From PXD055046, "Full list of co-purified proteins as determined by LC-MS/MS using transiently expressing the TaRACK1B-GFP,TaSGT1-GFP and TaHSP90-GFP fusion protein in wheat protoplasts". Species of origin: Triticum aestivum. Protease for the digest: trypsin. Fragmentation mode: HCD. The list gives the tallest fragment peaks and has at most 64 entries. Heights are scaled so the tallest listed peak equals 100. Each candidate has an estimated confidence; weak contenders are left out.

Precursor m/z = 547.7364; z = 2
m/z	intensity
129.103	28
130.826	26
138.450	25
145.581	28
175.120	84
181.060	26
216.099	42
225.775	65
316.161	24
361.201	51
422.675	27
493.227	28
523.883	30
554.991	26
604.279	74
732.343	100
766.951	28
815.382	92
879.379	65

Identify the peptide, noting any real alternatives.
TNM(ox)QENWR (prob. 0.99)

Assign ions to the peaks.
175.12: y1 | 361.20: y2 | 604.28: y4 | 732.34: y5 | 879.38: y6 | 216.10: b2 | 815.38: y6-CH4SO

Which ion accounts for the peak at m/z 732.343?
m/z 732.343 is assigned as y5, that is, the last 5 residues (QENWR), charge 1+.

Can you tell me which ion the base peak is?
m/z 732.343, ion y5, the last 5 residues (QENWR), charge 1+.

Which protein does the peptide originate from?
Catalase (CATA, P55313), residues 164 to 171 (other genes whose proteins hold it: 6).